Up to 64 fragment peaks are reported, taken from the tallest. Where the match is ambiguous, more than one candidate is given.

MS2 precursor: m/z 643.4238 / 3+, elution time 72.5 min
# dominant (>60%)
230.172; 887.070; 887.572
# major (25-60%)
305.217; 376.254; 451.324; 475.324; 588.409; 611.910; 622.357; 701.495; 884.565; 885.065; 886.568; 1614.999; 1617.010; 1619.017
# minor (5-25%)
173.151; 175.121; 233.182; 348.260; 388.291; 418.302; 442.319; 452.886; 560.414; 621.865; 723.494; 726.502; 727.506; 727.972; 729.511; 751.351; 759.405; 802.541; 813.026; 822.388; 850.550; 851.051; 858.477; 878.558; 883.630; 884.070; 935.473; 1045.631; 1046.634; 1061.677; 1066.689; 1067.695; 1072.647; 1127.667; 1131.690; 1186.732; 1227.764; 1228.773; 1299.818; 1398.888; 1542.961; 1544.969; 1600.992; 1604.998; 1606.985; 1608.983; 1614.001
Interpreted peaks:
451.32: y1
883.63: y2
442.32: y2^2
1227.76: y5
376.25: b1
475.32: b2
588.41: b3
701.50: b4
802.54: b5
1045.63: b7
348.26: a1
560.41: a3
305.22: whole tag
1228.77: y5+i
Proposed sequence: [TMTpro]-AVLLTQDK[TMTpro]K[TMTpro]
Confidence: high, 99%
Competing matches: none found
Calculated mass: 1927.2288 Da; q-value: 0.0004; Measured neutral mass: 1927.250 Da; Residues whose order the peaks leave open: Q6-D7

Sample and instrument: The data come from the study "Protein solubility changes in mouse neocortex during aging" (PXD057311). The analysed material came from Mus musculus. The study examines how protein solubility changes in mouse neocortex during aging, profiling the insoluble proteome (insolubilome) as a readout of proteostasis. Neocortex tissue fractions from mice of different ages were labelled with 18-plex TMT, pooled and fractionated, so every run contains all conditions. Neocortex tissue fractions run on short gels, in-gel trypsin digestion, TMT 18-plex labelling, pooling, basic pH reverse phase fractionation, nano C18 LC-MS/MS (90 min gradient) in data-dependent HCD mode on an Orbitrap. Sample conditions: run type: fraction series; material: neocortex; fraction: basic pH fraction 30. The proteins had been digested by trypsin. The fragmentation method was HCD, and the measurements were made on Orbitrap Exploris 480.